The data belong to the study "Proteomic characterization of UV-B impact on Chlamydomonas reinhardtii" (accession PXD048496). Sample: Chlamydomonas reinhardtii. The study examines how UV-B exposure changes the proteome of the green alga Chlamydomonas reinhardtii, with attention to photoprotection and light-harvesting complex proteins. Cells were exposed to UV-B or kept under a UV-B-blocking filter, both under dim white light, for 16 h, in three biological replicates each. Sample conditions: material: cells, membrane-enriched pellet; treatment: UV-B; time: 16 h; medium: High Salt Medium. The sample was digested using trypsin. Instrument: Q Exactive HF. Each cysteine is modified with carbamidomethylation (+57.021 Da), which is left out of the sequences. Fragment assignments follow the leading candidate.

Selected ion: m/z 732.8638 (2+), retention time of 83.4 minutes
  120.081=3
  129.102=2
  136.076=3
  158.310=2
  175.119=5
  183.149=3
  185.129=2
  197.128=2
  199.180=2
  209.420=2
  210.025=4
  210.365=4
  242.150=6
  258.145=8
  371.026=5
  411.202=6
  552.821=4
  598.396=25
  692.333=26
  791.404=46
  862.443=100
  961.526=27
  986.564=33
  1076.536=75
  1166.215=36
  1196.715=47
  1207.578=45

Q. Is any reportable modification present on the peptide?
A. No modification to report.

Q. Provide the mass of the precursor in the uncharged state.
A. Take the m/z, subtract 1.00728, multiply what remains by 2, and you get 1463.713 Da.

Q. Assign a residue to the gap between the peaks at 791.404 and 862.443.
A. A difference of 71.039 is observed; it matches alanine (A), residue mass 71.037.

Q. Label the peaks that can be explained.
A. 175.12: y1 +R, 692.33: y6, 791.40: y7 +V, 862.44: y8 +A, 1076.54: y10 +DV, 1207.58: y11 +M, 258.15: b3 +SGI

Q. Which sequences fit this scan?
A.
#1 SGIMDVAVSMVEAR, probability 0.99

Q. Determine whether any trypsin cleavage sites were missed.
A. Zero.

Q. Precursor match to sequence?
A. The theoretical value, m/z 732.8629, yields a relative error of +1.2 ppm.

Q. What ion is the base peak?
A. The peak at m/z 862.443 belongs to y8, i.e. the last 8 residues (AVSMVEAR), charge 1+.

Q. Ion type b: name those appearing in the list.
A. b3.